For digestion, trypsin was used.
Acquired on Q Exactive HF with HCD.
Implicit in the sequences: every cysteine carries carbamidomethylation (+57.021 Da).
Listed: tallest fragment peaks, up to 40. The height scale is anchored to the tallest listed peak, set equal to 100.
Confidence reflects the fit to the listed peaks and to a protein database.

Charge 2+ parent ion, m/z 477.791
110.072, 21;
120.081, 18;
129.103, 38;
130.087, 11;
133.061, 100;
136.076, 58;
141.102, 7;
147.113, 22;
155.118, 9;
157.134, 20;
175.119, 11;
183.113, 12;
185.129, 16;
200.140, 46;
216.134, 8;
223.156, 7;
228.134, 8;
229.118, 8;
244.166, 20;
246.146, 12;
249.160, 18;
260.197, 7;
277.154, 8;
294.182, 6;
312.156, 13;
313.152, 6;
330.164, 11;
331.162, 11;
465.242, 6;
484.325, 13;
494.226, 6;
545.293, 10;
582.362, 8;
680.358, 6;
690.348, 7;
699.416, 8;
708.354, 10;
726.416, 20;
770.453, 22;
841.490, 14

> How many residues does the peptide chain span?
9 residues in total.

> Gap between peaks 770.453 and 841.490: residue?
The observed gap, 71.037, agrees with the residue mass of alanine (A), 71.037.

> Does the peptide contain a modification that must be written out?
None to report.

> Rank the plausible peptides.
IAANTPVLR (confident)

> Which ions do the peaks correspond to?
175.12 y1, 484.33 y4, 699.42 y6, 770.45 y7, 841.49 y8, 185.13 b2, 157.13 a2

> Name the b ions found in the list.
b2.